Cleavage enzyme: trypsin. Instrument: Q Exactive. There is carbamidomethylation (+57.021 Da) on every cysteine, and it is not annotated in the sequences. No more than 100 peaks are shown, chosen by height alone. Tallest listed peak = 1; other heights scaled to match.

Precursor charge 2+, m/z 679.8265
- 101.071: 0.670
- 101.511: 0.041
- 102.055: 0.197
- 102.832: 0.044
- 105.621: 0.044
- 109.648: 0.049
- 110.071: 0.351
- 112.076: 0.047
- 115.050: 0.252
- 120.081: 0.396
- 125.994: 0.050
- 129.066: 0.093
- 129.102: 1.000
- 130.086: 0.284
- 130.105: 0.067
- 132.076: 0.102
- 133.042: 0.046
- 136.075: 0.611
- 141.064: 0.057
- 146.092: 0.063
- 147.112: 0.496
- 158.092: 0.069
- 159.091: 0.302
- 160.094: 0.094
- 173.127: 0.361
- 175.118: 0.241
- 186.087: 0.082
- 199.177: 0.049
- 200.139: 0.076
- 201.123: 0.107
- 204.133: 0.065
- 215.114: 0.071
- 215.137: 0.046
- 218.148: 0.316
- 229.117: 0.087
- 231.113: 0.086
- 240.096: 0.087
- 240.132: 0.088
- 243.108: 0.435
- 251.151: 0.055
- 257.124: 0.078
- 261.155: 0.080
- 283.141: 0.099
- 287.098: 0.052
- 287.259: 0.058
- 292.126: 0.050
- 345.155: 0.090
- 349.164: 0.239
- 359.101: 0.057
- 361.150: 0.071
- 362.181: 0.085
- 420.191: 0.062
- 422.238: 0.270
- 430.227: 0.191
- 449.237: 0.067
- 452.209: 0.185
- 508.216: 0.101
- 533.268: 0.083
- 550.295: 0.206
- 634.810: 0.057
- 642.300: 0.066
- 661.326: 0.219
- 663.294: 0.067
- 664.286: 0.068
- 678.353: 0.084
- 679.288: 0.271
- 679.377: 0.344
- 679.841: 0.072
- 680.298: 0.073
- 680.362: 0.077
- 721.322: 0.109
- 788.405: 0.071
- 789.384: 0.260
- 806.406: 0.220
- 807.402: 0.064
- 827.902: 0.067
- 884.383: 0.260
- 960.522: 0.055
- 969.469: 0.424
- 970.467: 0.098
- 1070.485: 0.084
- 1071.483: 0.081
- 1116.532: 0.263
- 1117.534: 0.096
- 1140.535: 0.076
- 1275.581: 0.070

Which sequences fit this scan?
GGQFYQQQGFAK 99%

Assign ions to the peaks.
147.112: y1 +K | 218.148: y2 +A | 422.238: y4 +GF | 550.295: y5 +Q | 806.406: y7 +QQ | 969.469: y8 +Y | 1116.532: y9 +F | 115.050: b2 +GG | 243.108: b3 +Q | 129.102: y1-H2O | 130.086: y1-NH3 | 200.139: y2-H2O | 201.123: y2-NH3 | 533.268: y5-NH3 | 661.326: y6-NH3 | 789.384: y7-NH3 | 663.294: b6-H2O | 215.114: a3 | 158.092: internal GQ-CO | 186.087: internal GQ | 257.124: internal QQ | 292.126: internal YQ | 101.071: Q immonium | 120.081: F immonium | 136.075: Y immonium | 130.105: y1-H2O iso1 | 970.467: y8 iso1 | 1117.534: y9 iso1

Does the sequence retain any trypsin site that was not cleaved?
None present.

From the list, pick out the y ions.
y1, y2, y4, y5, y7, y8 and y9.